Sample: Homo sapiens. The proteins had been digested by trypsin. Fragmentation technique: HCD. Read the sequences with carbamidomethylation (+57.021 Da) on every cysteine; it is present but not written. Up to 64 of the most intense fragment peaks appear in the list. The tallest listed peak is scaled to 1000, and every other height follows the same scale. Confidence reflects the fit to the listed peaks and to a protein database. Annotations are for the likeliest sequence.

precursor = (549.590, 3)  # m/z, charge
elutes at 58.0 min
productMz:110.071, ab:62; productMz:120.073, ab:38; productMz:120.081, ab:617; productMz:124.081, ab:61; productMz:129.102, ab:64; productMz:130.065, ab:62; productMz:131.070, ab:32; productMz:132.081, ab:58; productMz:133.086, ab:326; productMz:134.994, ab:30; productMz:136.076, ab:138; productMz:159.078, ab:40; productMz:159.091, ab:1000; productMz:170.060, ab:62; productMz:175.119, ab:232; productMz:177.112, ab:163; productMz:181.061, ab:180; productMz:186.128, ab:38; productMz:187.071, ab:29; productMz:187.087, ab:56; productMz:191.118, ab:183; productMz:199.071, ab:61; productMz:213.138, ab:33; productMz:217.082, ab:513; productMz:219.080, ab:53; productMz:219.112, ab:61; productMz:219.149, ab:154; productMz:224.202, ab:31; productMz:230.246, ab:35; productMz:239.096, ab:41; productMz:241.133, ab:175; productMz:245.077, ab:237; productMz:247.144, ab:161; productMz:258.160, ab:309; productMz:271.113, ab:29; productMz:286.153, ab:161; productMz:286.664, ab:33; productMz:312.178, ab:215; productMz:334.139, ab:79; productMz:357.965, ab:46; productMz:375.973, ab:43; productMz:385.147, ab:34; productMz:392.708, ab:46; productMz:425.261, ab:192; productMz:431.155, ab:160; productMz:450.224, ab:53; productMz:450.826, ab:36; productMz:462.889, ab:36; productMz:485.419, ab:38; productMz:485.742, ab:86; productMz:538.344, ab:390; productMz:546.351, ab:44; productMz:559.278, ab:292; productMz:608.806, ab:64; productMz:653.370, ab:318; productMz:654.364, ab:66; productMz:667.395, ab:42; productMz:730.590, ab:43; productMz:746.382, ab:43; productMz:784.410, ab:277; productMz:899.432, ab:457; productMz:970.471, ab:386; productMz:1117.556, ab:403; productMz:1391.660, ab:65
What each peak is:
* 110.071 = immonium H
* 120.081 = immonium F
* 159.091 = immonium W
* 175.119 = y1
* 187.071 = internal AD
* 191.118 = internal FA-CO
* 213.138 = y3^2
* 217.082 = a2
* 219.112 = internal FA
* 219.149 = internal VF-CO
* 245.077 = b2
* 247.144 = internal VF
* 258.160 = internal WV-CO
* 286.153 = internal WV
* 312.178 = y2
* 334.139 = internal FAD
* 392.708 = y6^2
* 425.261 = y3
* 431.155 = b3
* 450.224 = y7^2
* 485.742 = y8^2
* 538.344 = y4
* 559.278 = y9^2
* 608.806 = y10^2
* 653.370 = y5
* 784.410 = y6
* 899.432 = y7
* 970.471 = y8
* 1117.556 = y9
Top candidate: DEWVFADMDLLHR
Conf.: probable, 90%
Theoretical neutral mass: 1645.7559 Da | Intensity explained: 75% | Backbone bonds with an ion: 11 of 12 | Order not fixed by the main ion series: D1-E2